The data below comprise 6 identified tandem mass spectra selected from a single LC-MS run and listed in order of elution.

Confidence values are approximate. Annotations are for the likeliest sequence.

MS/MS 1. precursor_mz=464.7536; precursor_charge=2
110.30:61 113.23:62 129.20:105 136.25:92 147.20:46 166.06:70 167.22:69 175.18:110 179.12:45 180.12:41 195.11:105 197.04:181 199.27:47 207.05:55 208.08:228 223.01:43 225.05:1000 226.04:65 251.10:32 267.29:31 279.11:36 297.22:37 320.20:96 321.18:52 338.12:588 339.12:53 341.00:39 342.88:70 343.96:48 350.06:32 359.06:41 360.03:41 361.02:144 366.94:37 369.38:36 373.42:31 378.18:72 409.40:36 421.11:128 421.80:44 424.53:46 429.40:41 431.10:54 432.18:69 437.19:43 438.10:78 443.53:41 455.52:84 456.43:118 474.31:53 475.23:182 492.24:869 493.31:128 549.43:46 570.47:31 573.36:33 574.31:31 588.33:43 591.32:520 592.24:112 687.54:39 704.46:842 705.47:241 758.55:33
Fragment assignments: y1 +R at 175.18, y4 +PGY at 492.24, y5 +V at 591.32, y6 +L at 704.46, y7^2 +H at 421.11, b2 +SH at 225.05, b4 +LV at 437.19, y3-NH3 at 378.18, y4-NH3 at 475.23, b2-H2O at 207.05, b2-NH3 at 208.08, a2 at 197.04, b3-H2O or y2-H2O at 320.20, y2 or b3 at 338.12, prec-H2O^2 at 455.52, immonium Y at 136.25, y4+i at 493.31, y5+i at 592.24, y6+i at 705.47
Peptide: SHLVPGYR (99%)
Calculated mass: 927.4926 Da | Share of listed intensity explained: 70%

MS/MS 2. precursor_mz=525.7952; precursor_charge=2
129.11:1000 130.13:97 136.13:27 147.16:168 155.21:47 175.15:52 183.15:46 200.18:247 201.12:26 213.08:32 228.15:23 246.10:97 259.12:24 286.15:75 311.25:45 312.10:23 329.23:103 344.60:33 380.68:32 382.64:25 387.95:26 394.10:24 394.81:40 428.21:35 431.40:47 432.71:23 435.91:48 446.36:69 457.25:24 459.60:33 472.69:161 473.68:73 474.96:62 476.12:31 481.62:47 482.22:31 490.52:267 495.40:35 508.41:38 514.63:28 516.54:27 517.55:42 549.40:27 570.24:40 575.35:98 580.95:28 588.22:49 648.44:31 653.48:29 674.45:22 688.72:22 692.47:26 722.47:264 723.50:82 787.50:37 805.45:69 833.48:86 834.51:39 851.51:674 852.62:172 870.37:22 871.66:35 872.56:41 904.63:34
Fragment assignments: y1 +K at 147.16, y2 +V at 246.10, y4 +SI at 446.36, y5 +E at 575.35, y6 +F at 722.47, y7 +E at 851.51, y8^2 +K at 490.52, b2 +AK at 200.18, b3 +E at 329.23, b6 +FES at 692.47, b7 +I at 805.45, b8 +V at 904.63, y1-H2O at 129.11, y7-H2O at 833.48, b2-NH3 at 183.15, b3-H2O at 311.25, b5-NH3 at 588.22, b6-H2O at 674.45, b7-H2O at 787.50, y6+i at 723.50, y7+i at 852.62
Peptide: AKEFESIVK (99%)
Calculated mass: 1049.5757 Da | Share of listed intensity explained: 68% | Source protein: Fumarate hydratase class II (fumC, A0AAX3W8Y6) | Taxon: Methylorubrum extorquens

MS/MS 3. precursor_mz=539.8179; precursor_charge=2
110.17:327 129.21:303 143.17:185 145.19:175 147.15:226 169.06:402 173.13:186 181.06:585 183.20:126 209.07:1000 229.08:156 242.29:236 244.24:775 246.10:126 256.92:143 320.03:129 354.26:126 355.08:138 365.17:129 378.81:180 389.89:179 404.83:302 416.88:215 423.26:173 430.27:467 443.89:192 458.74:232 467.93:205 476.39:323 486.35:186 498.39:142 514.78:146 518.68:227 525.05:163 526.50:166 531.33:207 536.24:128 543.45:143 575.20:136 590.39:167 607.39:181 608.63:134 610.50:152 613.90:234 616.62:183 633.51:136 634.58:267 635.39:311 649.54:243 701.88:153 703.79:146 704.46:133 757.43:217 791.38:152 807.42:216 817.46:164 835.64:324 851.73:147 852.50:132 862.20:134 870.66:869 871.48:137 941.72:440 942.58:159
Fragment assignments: y1 +K at 147.15, y2 +P at 244.24, y4 +GE at 430.27, y5 +L at 543.45, y7 +TL at 757.43, y8 +L at 870.66, y9 +A at 941.72, b2 +HA at 209.07, b4 +LT at 423.26, b5 +L at 536.24, b6 +L at 649.54, b8 +GE at 835.64, y1-H2O at 129.21, b8-H2O at 817.46, a2 at 181.06, y8+i at 871.48, y9+i at 942.58
Peptide: HALTLLGEPK (99%)
Calculated mass: 1077.6182 Da | Share of listed intensity explained: 42%

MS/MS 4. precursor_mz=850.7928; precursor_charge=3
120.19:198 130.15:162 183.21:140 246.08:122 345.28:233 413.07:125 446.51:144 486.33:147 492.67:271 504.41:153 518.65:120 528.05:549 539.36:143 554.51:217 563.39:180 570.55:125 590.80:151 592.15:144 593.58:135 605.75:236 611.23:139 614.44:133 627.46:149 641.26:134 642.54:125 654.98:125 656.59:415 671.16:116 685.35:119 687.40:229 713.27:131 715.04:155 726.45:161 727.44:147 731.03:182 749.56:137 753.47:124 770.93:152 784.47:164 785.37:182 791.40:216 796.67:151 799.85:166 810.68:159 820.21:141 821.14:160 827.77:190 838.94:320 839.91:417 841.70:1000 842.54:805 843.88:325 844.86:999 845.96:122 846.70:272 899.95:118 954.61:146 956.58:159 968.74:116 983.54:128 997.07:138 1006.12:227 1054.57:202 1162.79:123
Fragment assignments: y2 +VK at 246.08, y3 +V at 345.28, y7 at 784.47, y8 +G at 841.70, y9 +L at 954.61, y13^2 at 671.16, b6 at 642.54, b11^2 at 570.55, b12^2 +A at 605.75, y1-NH3 at 130.15, b17-H2O^2 at 846.70, a6 at 614.44, prec-H2O^3 at 844.86, immonium F at 120.19
Peptide: GVPIFKPEEAAAAADELGGPVWVVK (90%)
Calculated mass: 2549.3530 Da | Share of listed intensity explained: 29% | Source protein: Succinate--CoA ligase [ADP-forming] subunit beta (sucC, A0A1S1P7B2) | Taxon: Methylorubrum extorquens

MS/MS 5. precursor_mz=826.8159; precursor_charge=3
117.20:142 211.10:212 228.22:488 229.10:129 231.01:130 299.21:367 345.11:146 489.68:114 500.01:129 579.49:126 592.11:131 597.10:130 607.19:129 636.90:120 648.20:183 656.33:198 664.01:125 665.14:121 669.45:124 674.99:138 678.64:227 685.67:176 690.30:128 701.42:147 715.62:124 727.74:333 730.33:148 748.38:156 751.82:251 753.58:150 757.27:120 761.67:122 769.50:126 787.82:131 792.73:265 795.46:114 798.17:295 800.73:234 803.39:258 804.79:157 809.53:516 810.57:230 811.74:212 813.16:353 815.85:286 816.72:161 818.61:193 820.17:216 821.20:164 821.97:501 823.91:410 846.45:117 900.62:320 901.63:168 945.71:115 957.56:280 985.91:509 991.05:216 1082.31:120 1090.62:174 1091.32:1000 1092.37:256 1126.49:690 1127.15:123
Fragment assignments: y15^2 at 787.82, y17^2 +LL at 900.62, y19^2 +GI at 985.91, y21^2 +PL at 1090.62, y21^3 at 727.74, y22^2 +A at 1126.49, b2 +VQ at 228.22, b3 +A at 299.21, b8 at 792.73, b2-NH3 at 211.10, y3 or y6^2 at 345.11
Peptide: VQAPLGILLTSGLGLKIDQTDIGR (90%)
Calculated mass: 2477.4217 Da | Share of listed intensity explained: 25%

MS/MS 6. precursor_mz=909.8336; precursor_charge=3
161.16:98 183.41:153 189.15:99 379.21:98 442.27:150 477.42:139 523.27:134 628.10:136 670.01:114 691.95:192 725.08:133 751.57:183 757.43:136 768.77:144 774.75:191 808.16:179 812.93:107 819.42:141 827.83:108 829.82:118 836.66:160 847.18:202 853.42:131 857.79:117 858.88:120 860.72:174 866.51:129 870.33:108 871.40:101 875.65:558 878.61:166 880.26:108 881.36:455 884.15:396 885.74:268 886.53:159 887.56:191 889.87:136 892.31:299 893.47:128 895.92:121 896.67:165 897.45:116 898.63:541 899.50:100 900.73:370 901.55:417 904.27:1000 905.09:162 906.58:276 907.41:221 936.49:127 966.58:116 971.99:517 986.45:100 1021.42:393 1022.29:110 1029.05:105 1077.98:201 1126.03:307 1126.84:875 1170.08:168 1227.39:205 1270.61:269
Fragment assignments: y18^2 at 900.73, y19^2 +A at 936.49, y20^2 +A at 971.99, y21^2 +V at 1021.42, y22^2 +I at 1077.98, y23^2 +P at 1126.03, y26^2 +SNS at 1270.61, b2 +TS at 189.15, a2 at 161.16, b25^2 or y24^2 at 1170.08, prec-H2O^3 at 904.27
Peptide: TSSNSPIVAALAEAAEAGKSVTALVELK (90%)
Calculated mass: 2726.4702 Da | Share of listed intensity explained: 26% | Source protein: Polyphosphate kinase (ppk, A0A1S1P539) | Taxon: Methylorubrum extorquens

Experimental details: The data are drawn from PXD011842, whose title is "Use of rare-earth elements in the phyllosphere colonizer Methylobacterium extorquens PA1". The analysed material came from Methylorubrum extorquens PA1. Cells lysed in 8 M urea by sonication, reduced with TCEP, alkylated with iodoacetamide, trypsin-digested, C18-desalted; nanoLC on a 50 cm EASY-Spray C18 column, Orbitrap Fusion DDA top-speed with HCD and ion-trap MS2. The sample: strain: PA1; material: bacterial cells; setting: in planta (Arabidopsis thaliana phyllosphere). Enzyme used for proteolysis: trypsin. Mass spectrometer: Orbitrap Fusion. Fragmentation method: HCD. Fragment masses are of low resolution, good to about 0.5 m/z.